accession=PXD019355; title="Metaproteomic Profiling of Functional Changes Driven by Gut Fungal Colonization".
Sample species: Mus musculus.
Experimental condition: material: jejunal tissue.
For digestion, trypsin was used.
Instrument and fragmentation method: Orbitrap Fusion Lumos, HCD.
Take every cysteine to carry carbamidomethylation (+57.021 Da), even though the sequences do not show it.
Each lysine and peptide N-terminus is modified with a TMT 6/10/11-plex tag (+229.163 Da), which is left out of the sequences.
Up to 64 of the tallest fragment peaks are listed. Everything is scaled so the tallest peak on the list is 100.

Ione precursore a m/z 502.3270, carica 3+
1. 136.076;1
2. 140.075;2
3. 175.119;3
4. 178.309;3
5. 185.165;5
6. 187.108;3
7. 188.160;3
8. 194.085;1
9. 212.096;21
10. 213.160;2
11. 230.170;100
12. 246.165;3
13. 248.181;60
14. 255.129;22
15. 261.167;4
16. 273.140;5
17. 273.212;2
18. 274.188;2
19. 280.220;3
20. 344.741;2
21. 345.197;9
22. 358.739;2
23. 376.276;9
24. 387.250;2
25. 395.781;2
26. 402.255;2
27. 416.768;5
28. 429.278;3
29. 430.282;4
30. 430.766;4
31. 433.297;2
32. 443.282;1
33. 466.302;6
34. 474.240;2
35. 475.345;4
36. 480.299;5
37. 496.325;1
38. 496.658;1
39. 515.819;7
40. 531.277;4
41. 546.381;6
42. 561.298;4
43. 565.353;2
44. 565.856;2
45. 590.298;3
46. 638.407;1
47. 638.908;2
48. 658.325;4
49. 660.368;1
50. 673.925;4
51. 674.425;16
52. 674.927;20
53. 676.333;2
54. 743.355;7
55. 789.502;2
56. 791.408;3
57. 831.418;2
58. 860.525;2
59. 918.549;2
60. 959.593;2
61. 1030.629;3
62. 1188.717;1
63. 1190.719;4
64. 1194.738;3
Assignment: KEGSVAVK [0.90]
Chemical formula: C59[13C]12H124N13[15N]3O18
Precursor error: -0.1 ppm
Share of listed intensity explained: 37%
Backbone bonds with an ion: 7 of 7
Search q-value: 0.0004
Protein: Unconventional myosin-Ia (Myo1a, O88329)
Species: Mus musculus
Order taken from the database: none
Labelled peaks: y(1) (376.276); y(2) (475.345); y(3) (546.381); y(6) (789.502); y(7) (918.549); b(2)²⁺ (358.739); b(3)²⁺ (387.250); b(4) (860.525); b(4)²⁺ (430.766); b(5) (959.593); b(5)²⁺ (480.299); b(6) (1030.629); b(6)²⁺ (515.819); b(7)²⁺ (565.353); prec-H2O³⁺ (496.325); cleaved tag (230.170); prec-H2O³⁺ isotope (496.658); b(7)²⁺ isotope (565.856)